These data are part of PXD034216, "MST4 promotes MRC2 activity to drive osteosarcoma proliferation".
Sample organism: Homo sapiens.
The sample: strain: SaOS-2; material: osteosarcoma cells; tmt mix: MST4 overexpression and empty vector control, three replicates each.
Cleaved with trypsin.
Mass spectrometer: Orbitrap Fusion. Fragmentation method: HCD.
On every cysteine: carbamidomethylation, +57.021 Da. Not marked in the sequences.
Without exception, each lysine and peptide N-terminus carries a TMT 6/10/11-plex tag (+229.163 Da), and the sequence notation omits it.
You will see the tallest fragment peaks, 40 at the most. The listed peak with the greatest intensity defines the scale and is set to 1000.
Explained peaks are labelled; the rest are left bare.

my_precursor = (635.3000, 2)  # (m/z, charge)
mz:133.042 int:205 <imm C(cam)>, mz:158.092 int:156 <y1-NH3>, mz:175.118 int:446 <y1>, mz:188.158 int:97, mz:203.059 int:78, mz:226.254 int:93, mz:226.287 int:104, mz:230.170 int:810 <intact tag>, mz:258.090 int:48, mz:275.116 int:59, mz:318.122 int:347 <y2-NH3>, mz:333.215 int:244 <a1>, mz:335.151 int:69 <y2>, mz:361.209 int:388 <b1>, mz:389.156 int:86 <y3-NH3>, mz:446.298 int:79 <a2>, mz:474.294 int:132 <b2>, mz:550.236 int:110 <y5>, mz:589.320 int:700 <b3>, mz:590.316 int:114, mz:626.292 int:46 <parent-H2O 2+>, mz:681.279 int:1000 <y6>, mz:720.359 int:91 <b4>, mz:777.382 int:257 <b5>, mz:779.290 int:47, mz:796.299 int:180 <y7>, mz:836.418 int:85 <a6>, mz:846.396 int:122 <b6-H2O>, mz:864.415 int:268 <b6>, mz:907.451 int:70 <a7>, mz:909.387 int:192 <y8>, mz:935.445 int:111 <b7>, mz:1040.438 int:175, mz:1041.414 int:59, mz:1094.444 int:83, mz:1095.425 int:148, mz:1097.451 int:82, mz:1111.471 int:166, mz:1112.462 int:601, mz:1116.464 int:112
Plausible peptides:
* MIDMGSACR (high)
Elemental formula: C47[13C]4H89N14[15N]O16S3 | Precursor mass error: -1.9 ppm | Explained intensity: 75% | Cleavages seen: 8 of 8 | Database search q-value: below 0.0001 | Protein: Kinesin-like protein KIF2C (KIF2C, Q99661) | Species: Homo sapiens | Observed mass: 1268.585 Da